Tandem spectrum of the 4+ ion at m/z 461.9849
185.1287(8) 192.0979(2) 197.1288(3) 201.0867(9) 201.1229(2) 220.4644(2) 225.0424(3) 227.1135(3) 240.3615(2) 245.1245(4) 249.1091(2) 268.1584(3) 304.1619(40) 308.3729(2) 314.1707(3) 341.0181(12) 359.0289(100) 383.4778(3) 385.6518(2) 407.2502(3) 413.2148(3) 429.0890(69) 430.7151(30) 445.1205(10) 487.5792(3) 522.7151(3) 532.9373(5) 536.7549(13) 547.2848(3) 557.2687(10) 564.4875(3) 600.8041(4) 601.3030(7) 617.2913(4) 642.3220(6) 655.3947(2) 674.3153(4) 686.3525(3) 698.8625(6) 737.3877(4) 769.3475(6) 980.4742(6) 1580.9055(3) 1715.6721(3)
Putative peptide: AIAELM[+15.9949]KPDSRPTDER, very strong
Monoisotopic mass: 1843.9098 Da | Precursor mass error: +0.4 ppm | Intensity explained: 27% | Backbone bonds with an ion: 8 of 15 | Protein match: Precorrin-3B C17-methyltransferase/precorrin-8X methylmutase (cbiCH, Q8KFE0) | Residues whose order the peaks leave open: A1-I2, A3-E4, P8-D9, S10-R11, P12-D14, E15-R16
Explained peaks:
304.1619 → y2
617.2913 → y5
430.7151 → y7²⁺
536.7549 → y9²⁺
600.8041 → y10²⁺
674.3153 → y11²⁺
487.5792 → y12³⁺
185.1287 → b2
642.3220 → y11-CH4SO²⁺
314.1707 → IAE internal

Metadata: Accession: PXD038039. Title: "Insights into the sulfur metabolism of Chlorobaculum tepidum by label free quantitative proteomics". Derived from Chlorobaculum tepidum TLS. Sample details: material: extracellular sulfur globules; time: 20 hours post incubation. Protein digestion was performed with trypsin. Fragment ions were generated by HCD.